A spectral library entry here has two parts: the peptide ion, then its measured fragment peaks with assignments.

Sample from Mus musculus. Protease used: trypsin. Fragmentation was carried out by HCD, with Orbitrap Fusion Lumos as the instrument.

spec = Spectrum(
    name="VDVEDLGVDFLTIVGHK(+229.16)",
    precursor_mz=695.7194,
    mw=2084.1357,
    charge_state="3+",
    masses=[120.081,157.097,169.097,178.199,178.205,187.108,187.144,201.123,215.103,215.139,227.066,229.118,230.170,235.108,245.077,257.171,261.160,263.103,268.166,272.124,283.165,285.682,286.140,314.171,335.216,340.150,344.145,344.197,358.161,362.171,376.187,376.276,385.208,391.198,397.172,419.192,433.208,442.282,443.213,459.172,459.224,468.245,477.235,496.240,513.335,532.277,558.240,569.353,570.356,572.256,572.308,611.267,615.313,629.871,633.324,669.424,707.916,728.397,782.508,883.555,996.639,1143.707,1258.732,1414.823],
    heights=[87,41,97,89,140,315,46,151,455,57,39,154,159,63,85,55,36,81,36,148,38,68,91,83,63,53,195,37,39,34,72,457,83,58,59,33,36,62,40,103,128,46,69,33,336,51,35,34,999,33,61,42,73,66,44,828,45,48,392,609,229,107,171,57],
    assignment=["immonium F","internal GV","","","","a2","internal LT-CO","internal VE-CO","b2","internal LT","internal ED-H2O","internal VE","intact tag","internal DF-CO","internal ED","y2^2","internal FL","internal DF","","internal GVD","","y3^2","internal DLG","b3","y4^2","internal EDL-H2O","internal DVE","","internal EDL","internal VDF","internal DFL","y1","internal DLGV","","","internal GVDF","","y6^2","b4","internal DVED","","","internal DFLT","","y2","","b5","","y3","","","","","y9^2","","y4","y11^2","","y5","y6","y7","y8","y9","y11"]
)
Probability correct: 0.99